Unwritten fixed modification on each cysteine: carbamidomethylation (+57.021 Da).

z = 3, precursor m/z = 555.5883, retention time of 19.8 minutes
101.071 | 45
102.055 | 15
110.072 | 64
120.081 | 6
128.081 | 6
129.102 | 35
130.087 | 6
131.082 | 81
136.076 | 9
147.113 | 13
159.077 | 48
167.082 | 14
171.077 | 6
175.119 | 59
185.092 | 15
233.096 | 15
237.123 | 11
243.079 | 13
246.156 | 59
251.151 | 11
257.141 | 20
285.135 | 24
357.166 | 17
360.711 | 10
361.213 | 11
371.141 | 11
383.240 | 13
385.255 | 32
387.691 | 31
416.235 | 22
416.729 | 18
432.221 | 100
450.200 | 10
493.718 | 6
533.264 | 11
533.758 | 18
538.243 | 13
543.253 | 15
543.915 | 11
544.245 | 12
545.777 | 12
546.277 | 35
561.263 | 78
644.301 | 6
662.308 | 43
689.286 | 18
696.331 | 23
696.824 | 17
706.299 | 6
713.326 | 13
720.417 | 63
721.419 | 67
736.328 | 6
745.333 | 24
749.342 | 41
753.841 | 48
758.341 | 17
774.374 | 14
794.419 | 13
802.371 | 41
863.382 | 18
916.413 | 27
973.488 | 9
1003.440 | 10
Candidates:
- SADSRN(deam)GLNSTEGEAR - near certain, 99%
Mods: deamidation on N6
Molecular formula: C63H105N23O30
Matched intensity: 50%
Bonds covered: 10 of 15
From protein: BTB/POZ domain-containing protein KCTD3 (KCTD3, Q9Y597)
Organism: Homo sapiens
Precursor neutral mass: 1663.743 Da
Residues the ladder does not order: S1-A2, S4-G7, G13-E14
Annotated peaks:
  102.055 immonium E
  131.082 a2
  159.077 b2
  175.119 y1
  246.156 y2
  432.221 y4
  450.200 b9-NH3++
  493.718 b10-NH3++
  543.253 y5-H2O
  561.263 y5
  644.301 y6-H2O
  662.308 y6
  689.286 b7
  696.331 y13++
  745.333 y14-NH3++
  749.342 y7
  753.841 y14++
  774.374 a8
  802.371 b8
  863.382 y8
  916.413 b9
  1003.440 b10

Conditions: Sample source (organism): Homo sapiens. Recorded for this sample: strain: HEK293T; medium: DMEM with 10% fetal calf serum and 2 mM glutamine; method: Q Exactive, HCD, label-free. Digestion: trypsin. MS/MS fragmentation: HCD.